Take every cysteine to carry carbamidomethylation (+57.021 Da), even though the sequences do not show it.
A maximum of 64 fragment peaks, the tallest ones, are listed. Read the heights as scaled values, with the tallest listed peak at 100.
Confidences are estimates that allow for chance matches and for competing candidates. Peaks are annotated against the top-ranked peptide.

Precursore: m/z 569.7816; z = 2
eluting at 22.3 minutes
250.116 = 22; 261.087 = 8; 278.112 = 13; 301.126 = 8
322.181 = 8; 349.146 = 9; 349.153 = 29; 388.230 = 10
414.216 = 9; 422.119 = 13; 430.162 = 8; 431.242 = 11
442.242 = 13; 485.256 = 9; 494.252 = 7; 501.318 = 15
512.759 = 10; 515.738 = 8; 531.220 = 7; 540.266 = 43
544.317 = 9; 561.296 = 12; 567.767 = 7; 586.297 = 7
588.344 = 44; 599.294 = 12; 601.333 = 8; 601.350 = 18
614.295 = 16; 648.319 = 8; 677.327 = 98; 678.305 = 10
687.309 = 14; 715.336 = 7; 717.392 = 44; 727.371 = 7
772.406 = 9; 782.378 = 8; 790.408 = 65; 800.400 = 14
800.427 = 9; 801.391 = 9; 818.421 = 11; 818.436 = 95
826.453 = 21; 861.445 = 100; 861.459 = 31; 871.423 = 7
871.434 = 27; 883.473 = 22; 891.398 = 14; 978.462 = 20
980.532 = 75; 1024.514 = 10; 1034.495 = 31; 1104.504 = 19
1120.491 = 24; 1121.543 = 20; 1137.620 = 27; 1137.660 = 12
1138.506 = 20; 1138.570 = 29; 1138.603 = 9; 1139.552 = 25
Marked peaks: 540.266 [y4], 677.327 [y5 +H], 790.408 [y6 +L], 861.445 [y7 +A], 1024.514 [y8 +Y], 512.759 [y8++], 278.112 [b2 +NY], 349.153 [b3 +A], 599.294 [b5 +LH], 891.398 [b7 +YE], 772.406 [y6-H2O], 261.087 [b2-NH3], 250.116 [a2], 414.216 [internal LHY], 531.220 [internal HYET]
Suggested sequence: NYALHYETK
Match probability: 50%
Also possible: NYAIHYETK (prob. 50%)
Leucine and isoleucine cannot be told apart here.
Probably co-isolated: CCTESLVNR/2 at m/z 569.76, with 388.230 [y3], 422.119 [b3], 501.318 [y4], 588.344 [y5], 717.392 [y6], 818.436 [y7], 978.462 [y8]

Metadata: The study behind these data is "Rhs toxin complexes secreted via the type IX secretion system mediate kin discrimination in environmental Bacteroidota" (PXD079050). Material from Chryseobacterium nematophagum was analysed. Recorded for this sample: material: culture supernatant (secreted proteins); time: overnight culture; extract: TCA precipitation. The sample was digested using trypsin. Data were collected on timsTOF HT.